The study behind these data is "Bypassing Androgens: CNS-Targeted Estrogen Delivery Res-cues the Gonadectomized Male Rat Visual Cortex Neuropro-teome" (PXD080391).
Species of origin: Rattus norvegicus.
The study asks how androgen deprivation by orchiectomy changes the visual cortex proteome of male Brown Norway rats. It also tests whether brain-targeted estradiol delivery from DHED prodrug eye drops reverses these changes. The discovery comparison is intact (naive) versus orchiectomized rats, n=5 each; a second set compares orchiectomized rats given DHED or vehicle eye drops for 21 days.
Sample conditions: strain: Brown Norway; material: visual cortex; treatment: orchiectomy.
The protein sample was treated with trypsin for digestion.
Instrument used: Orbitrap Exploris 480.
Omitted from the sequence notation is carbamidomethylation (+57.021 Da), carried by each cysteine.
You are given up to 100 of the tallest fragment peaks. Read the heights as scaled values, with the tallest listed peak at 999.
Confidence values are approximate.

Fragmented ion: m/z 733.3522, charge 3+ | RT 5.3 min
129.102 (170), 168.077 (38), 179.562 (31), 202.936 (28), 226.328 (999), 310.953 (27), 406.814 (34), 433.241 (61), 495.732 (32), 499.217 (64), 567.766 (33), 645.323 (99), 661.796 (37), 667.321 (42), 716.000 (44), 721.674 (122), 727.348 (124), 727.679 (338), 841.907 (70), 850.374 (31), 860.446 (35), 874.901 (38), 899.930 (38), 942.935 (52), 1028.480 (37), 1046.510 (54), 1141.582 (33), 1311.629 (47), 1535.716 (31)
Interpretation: QGKSDGEGKHQGESKPDSQAK
Probability correct: 90%
PTMs: none; Formula: C88H144N30O36; Intensity explained: 45%; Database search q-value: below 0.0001; Species: Rattus norvegicus; Observed mass: 2197.035 Da; Residues the ladder does not order: Q1-K3, S4-D5, G6-K9, H10-Q11, G12-E13, S14-K15, P16-D17, S18-K21
Annotation:
* 129.102 = y1-H2O
* 168.077 = b2-H2O
* 433.241 = y4
* 499.217 = b5-NH3
* 567.766 = b11-H2O^2
* 645.323 = y6
* 727.348 = precursor-H2O^3
* 727.679 = precursor-NH3^3
* 841.907 = y16^2
* 860.446 = y8
* 874.901 = b17-NH3^2
* 942.935 = y18^2
* 1046.510 = y10
* 1311.629 = y12
* 1535.716 = b15-H2O